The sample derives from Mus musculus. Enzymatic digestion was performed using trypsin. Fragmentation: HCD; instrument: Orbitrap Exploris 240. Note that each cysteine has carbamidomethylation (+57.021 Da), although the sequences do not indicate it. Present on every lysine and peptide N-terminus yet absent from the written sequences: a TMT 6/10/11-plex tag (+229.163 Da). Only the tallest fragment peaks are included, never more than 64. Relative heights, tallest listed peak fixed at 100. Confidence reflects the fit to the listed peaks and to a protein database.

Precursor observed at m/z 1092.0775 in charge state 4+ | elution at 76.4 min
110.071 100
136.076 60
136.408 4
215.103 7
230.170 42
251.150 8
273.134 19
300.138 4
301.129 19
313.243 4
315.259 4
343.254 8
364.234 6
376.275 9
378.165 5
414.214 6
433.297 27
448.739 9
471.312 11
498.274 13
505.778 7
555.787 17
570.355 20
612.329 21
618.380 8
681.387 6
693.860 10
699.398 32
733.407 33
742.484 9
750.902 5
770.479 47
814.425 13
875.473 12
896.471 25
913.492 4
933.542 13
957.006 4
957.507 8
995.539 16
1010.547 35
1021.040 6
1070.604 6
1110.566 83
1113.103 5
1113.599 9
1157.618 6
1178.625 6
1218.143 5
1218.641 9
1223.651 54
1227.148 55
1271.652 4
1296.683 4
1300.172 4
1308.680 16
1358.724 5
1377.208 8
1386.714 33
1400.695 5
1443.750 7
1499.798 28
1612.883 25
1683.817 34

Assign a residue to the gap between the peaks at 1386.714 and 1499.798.
Measured gap 113.084 versus residue mass 113.084: a match to leucine or isoleucine (L/I).

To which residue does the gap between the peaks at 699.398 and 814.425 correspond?
A residue mass of 115.027, that of aspartate (D), matches the observed gap of 115.027.

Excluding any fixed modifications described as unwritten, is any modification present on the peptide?
No.

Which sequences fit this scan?
LQFDYVDLYLIHYPMALKPGEENFPVDEHGK (0.99)

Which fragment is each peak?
{"110.071": "imm. H", "1110.566": "b7", "136.076": "imm. Y", "1227.148": "y18^2", "1223.651": "b8", "770.479": "internal PMALK", "230.170": "cleaved tag", "1010.547": "y7", "1683.817": "y13", "733.407": "b4", "1386.714": "b9", "699.398": "y4", "1499.798": "b10", "433.297": "y2", "896.471": "b5", "1612.883": "b11", "570.355": "y3", "273.134": "internal HY-28", "301.129": "internal HY", "995.539": "b6", "1308.680": "y19^2", "814.425": "y5", "875.473": "b12^2", "471.312": "b2", "376.275": "y1", "1218.641": "y18-17^2", "448.739": "y6-17^2", "1113.599": "y16^2 iso1", "1377.208": "y20^2", "343.254": "b1", "618.380": "b3", "957.507": "b13^2 iso1", "251.150": "internal IH", "505.778": "y7^2", "215.103": "internal VD", "1021.040": "y14^2", "414.214": "internal IHY", "681.387": "y4-18", "1157.618": "y8", "1178.625": "y17^2", "364.234": "internal LIH", "1218.143": "y18-18^2", "378.165": "internal DYV", "1113.103": "y16^2", "1358.724": "a9", "1400.695": "y10", "300.138": "internal PMA", "957.006": "b13^2", "1271.652": "y9", "315.259": "a1", "1300.172": "y19-17^2", "913.492": "y6"}